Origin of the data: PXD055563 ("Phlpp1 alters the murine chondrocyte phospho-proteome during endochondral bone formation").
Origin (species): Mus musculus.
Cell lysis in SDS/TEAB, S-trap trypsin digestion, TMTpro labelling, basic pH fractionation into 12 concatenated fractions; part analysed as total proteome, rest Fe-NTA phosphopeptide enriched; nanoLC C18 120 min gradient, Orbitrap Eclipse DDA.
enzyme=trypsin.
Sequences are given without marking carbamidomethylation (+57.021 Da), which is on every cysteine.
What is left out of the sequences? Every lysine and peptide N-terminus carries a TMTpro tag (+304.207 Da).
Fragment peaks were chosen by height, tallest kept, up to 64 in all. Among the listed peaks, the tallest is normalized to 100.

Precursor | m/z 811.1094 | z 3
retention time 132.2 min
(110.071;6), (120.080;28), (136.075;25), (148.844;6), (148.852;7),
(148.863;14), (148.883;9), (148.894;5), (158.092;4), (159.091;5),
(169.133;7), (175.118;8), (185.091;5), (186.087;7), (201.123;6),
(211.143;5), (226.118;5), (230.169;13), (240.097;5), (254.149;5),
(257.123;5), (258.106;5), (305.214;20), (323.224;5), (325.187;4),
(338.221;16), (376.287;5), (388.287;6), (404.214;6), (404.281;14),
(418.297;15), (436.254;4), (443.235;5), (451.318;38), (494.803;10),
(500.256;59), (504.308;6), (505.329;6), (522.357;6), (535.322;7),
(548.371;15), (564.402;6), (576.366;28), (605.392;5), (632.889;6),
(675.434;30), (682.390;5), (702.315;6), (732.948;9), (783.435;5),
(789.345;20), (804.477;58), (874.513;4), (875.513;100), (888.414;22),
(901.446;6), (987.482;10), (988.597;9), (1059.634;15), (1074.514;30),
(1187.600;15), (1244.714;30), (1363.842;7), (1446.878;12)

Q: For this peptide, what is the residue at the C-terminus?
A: R (arginine).

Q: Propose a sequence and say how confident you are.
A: LSAVEAIANAISVVSSN(deam)GPGNR (confidence 99%)

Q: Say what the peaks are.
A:
| m/z | ion |
|---|---|
| 175.12 | y1+ |
| 443.24 | y4+ |
| 500.26 | y5+ |
| 702.32 | y7+ |
| 789.35 | y8+ |
| 888.41 | y9+ |
| 987.48 | y10+ |
| 1074.51 | y11+ |
| 1187.60 | y12+ |
| 418.30 | b1+ |
| 505.33 | b2+ |
| 576.37 | b3+ |
| 675.43 | b4+ |
| 804.48 | b5+ |
| 875.51 | b6+ |
| 988.60 | b7+ |
| 1059.63 | b8+ |
| 1244.71 | b10+ |
| 158.09 | y1-NH3+ |
| 548.37 | a3+ |
| 186.09 | internal AN |
| 201.12 | internal IS |
| 257.12 | internal ANA |
| 305.21 | cleaved tag |

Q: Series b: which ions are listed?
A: b1, b2, b3, b4, b5, b6, b7, b8 and b10.

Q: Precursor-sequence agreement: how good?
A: The theoretical value, m/z 811.1086, yields a relative error of +1.0 ppm.

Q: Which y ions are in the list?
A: y1, y4, y5, y7, y8, y9, y10, y11 and y12.